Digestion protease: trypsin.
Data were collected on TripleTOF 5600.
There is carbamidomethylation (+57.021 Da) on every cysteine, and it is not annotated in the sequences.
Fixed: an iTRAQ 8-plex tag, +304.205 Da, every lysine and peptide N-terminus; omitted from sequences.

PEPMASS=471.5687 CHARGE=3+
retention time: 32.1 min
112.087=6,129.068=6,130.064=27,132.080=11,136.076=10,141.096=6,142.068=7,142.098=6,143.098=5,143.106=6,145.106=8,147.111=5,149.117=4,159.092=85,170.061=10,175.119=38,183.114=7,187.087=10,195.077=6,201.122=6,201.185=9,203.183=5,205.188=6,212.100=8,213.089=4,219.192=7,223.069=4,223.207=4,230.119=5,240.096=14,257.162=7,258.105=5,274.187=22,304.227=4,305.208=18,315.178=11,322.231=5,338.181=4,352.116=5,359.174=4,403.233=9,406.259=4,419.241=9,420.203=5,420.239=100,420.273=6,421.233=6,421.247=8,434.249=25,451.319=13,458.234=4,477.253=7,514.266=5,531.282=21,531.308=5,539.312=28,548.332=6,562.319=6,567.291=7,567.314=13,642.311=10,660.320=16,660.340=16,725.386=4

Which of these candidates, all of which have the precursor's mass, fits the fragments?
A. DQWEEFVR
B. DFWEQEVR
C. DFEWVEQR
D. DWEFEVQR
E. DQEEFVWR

B.

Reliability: 0.99
Identified fragments: 420.239 -> b1; 159.092 -> immonium W; 175.119 -> y1; 539.312 -> a2; 274.187 -> y2; 531.282 -> y4; 660.340 -> y5; 567.314 -> b2; 642.311 -> y5-H2O; 403.233 -> y3; 257.162 -> y2-NH3; 112.087 -> immonium R-NH3; 514.266 -> y4-NH3; 725.386 -> a3